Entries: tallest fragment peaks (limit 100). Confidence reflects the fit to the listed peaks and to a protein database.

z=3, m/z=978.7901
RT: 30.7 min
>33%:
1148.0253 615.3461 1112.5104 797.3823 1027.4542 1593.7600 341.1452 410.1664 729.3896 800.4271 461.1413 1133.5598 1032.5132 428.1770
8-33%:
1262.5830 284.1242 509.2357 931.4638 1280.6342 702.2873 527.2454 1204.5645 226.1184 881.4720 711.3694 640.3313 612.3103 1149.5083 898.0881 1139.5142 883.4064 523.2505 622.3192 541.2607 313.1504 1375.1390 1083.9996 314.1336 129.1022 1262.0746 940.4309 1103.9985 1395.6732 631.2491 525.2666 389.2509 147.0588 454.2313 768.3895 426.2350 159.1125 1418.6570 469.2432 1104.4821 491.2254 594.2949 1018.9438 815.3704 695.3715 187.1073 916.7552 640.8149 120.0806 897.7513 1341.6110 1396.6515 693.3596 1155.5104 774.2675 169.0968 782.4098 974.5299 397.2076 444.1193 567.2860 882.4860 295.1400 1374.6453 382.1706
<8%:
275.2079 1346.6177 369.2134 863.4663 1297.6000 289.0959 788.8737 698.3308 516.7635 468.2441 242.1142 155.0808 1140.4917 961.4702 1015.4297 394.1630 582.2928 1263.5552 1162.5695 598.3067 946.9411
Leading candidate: VSGPADIAGIC(pam)NGDPTDFTTMANPENKK
Estimated confidence: high
Modified residues: propionamide on C11 | Intensity explained: 75% | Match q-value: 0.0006 | Protein match: Glycoside hydrolase family 2 sugar binding (Amuc_0290, B2UMS6) | Residues: 915-942 | Neutral mass: 2933.348 Da
Marked peaks:
120.08 immonium F
129.10 y1-18
155.08 int(GP)
159.11 a2
169.10 b2-18
187.11 b2
226.12 b3-18
242.11 int(SGP)
275.21 y2
284.12 int(PAD)
289.10 int(C(pam)N)
313.15 int(SGPA)
314.13 int(DPT)
341.15 int(NPE)
389.25 y3
397.21 int(PADI)
468.24 int(PADIA)
469.24 int(PENK)
509.24 b6-18
516.76 y9^2
525.27 int(PADIAG)
527.25 b6
567.29 y10^2
615.35 y5
622.32 b7-18
640.33 b7
640.81 y11^2
693.36 b8-18
698.33 y12^2
711.37 b8
729.39 y6
768.39 b9
782.41 y7-18
788.87 y14-17^2
797.38 y14^2
800.43 y7
863.47 b10-18
881.47 b10
883.41 y16^2
897.75 y25^3
898.09 y25^3 isotope
916.76 y26^3
931.46 y8
940.43 y17^2
1018.94 y18-17^2
1027.45 y18^2
1032.51 y9
1084.00 y19^2
1104.00 y20-17^2
1112.51 y20^2
1133.56 y10
1139.51 y21-17^2
1148.03 y21^2
1204.56 y22^2
1262.07 y23^2
1262.58 y23^2 isotope
1280.63 y11
1297.60 y24^2
1341.61 b14
1374.65 y26^2
1375.14 y26^2 isotope
1395.67 y12
1593.76 y14

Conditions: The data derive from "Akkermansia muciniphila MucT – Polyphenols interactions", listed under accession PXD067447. Sample source (organism): Akkermansia muciniphila ATCC BAA-835. Sample conditions: strain: MucT (ATCC BAA-835); material: cells; medium: basal medium; treatment: vehicle control; time: 21 h. The protease here was trypsin. The peptide ions were fragmented by HCD; the mass spectrometer was Orbitrap Exploris 480.